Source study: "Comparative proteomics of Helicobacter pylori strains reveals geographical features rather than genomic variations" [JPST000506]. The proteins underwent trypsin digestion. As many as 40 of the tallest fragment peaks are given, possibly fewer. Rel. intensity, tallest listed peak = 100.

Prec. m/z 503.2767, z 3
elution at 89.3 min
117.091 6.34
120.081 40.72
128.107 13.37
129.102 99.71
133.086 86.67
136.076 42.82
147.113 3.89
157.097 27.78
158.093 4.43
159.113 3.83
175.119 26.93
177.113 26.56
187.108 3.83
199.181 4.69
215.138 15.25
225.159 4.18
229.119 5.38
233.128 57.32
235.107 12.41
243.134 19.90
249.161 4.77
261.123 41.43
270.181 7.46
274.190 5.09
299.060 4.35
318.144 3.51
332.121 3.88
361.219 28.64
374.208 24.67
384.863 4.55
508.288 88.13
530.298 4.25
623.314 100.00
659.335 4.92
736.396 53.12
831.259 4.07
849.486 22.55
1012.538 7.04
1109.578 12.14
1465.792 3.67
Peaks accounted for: 623.314 (y5), 129.102 (a2), 508.288 (y4), 233.128 (internal PY-CO), 736.396 (y6), 136.076 (Y immonium), 261.123 (internal PY), 120.081 (F immonium), 361.219 (y3), 157.097 (b2), 175.119 (y1), 374.208 (internal PYL), 849.486 (y7), 243.134 (internal LE), 215.138 (internal LE-CO), 235.107 (internal FS), 1109.578 (y9), 270.181 (b3), 1012.538 (y8), 229.119 (internal LD), 274.190 (y2), 659.335 (b6), 158.093 (y1-NH3), 159.113 (internal SV-CO), 187.108 (internal SV)
ID: GVLEPYLLDFSVR
Match confidence: confident
Modifications: none
Molecular formula: C71H110N16O20
Calculated mass: 1506.8082 Da
Matched intensity: 81%
Backbone bonds with an ion: 11 of 12
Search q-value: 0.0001
Protein: Phosphoribosylamine--glycine ligase (purD, O25817)
Residues: 274-286
Species: Helicobacter pylori
Measured neutral mass: 1506.808 Da